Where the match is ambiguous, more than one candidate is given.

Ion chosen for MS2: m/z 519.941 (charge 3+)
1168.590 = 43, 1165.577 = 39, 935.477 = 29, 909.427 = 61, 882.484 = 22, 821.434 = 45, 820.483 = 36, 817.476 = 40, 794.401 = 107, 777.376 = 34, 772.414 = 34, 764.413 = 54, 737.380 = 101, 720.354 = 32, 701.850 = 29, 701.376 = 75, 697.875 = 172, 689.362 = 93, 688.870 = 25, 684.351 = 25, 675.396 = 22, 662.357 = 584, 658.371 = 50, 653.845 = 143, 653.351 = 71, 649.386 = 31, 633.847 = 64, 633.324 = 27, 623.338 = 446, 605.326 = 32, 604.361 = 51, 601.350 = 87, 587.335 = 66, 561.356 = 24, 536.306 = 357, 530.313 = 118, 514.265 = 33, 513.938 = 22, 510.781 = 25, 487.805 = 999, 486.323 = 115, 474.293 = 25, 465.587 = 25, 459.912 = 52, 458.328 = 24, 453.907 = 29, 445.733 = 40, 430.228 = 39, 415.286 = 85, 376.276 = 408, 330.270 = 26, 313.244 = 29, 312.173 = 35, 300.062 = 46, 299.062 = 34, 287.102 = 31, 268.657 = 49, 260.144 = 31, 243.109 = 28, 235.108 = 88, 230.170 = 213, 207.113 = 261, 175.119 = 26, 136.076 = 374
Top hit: YAGK[+229.1629]DGNSC[+57.0215]K[+229.1629] [firm]
Calculated mass: 1556.8023 Da
Cleavages seen: 9 of 9
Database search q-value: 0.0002
Organism: Felis catus
Neutral mass: 1556.801 Da
Order not shown by the fragments: none
Annotated peaks: {"662.357": "y8 2+", "623.338": "y3", "376.276": "y1", "136.076": "Y immonium", "536.306": "y2", "207.113": "a2", "230.170": "whole tag", "697.875": "y9 2+", "653.845": "y8-NH3 2+", "530.313": "int. GK[+229.1629]D", "486.323": "int. AGK[+229.1629]", "794.401": "y5", "737.380": "y4", "689.362": "y9-NH3 2+", "235.108": "b2", "601.350": "int. AGK[+229.1629]D", "415.286": "int. GK[+229.1629]", "653.351": "y8-H2O 2+", "587.335": "int. GK[+229.1629]DG", "633.847": "y7 2+", "909.427": "y6", "764.413": "b5", "268.657": "y2 2+", "821.434": "b6", "312.173": "y3 2+", "777.376": "y5-NH3", "514.265": "precursor-NH3 3+", "720.354": "y4-NH3", "605.326": "y3-H2O", "260.144": "y2-NH3 2+", "649.386": "b4", "935.477": "b7", "688.870": "y9-H2O 2+", "465.587": "y9 3+", "513.938": "precursor-H2O 3+"}

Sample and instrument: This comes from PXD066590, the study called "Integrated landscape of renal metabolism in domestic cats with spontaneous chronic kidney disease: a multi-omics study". The sample derives from Felis catus. Conditions of this sample: material: kidney medulla. The digesting enzyme was trypsin. Data were collected on Orbitrap Fusion Lumos.